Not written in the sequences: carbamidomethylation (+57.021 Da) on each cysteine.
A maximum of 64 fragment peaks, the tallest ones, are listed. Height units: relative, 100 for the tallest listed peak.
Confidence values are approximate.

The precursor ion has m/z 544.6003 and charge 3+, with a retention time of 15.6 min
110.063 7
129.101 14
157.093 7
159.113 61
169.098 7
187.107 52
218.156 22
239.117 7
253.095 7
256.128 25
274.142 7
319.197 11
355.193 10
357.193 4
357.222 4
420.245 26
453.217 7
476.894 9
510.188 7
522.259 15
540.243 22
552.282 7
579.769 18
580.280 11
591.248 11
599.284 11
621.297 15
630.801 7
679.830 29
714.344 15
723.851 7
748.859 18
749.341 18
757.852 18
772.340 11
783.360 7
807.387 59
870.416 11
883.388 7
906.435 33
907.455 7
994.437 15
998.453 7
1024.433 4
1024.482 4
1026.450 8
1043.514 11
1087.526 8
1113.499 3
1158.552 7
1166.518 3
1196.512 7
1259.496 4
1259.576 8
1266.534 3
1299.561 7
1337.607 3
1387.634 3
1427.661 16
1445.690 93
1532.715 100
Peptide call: VSSVTDHVGSQDTTAK (secure, 99%)
Precursor error: -0.5 ppm
Cleavages seen: 10 of 15
Protein match: RNA-binding protein 39 (LOC101505242, A0A3Q7XUA6)
Neutral mass: 1630.779 Da
Interpreted peaks:
129.101 → y1-H2O
159.113 → a2
169.098 → b2-H2O
187.107 → b2
256.128 → b3-H2O
274.142 → b3
319.197 → y3
355.193 → b4-H2O
420.245 → y4
522.259 → y10(2+)
579.769 → y11(2+)
621.297 → y12-H2O(2+)
679.830 → y13(2+)
714.344 → y14-H2O(2+)
757.852 → y15-H2O(2+)
807.387 → y8
906.435 → y9
1043.514 → y10
1158.552 → y11
1259.576 → y12
1427.661 → y14-H2O
1445.690 → y14
1532.715 → y15

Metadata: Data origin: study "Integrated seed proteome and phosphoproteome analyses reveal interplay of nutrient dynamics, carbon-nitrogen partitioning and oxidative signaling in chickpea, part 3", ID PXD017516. Taxon: Cicer arietinum. Digestion: trypsin. For these measurements the instrument was TripleTOF 6600.